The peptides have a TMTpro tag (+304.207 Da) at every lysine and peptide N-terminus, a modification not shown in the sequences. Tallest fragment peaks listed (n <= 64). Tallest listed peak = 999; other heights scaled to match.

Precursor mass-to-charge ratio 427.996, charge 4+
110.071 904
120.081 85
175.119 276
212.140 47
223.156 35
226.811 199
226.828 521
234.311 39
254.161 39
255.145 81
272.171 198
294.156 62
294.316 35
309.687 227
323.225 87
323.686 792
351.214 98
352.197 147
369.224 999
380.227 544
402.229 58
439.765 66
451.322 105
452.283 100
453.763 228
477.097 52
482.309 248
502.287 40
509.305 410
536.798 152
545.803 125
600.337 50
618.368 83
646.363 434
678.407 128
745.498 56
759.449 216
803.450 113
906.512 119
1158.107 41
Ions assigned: imm(H) = 110.071; imm(F) = 120.081; y1 = 175.119; y2-18 = 254.161; y2-17 = 255.145; y2 = 272.171; b3(2+) = 323.686; y3-18 = 351.214; y3-17 = 352.197; y3 = 369.224; b4(2+) = 380.227; y7(2+) = 402.229; b1 = 452.283; b5(2+) = 453.763; y4 = 482.309; b6(2+) = 502.287; b2 = 509.305; b7-18(2+) = 536.798; b7(2+) = 545.803; a3 = 618.368; b3 = 646.363; b4 = 759.449; y7 = 803.450; b5 = 906.512
Sequence: FGHLFPSHLPPR (0.99)
Modifications: only the fixed ones; Elemental formula: C76[13C]7H122N20[15N]2O17; Calculated mass: 1707.9534 Da; Explained intensity: 79%; Measured neutral mass: 1707.955 Da; Order not fixed by the main ion series: none

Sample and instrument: Digest: trypsin. These spectra were measured on Orbitrap Fusion Lumos.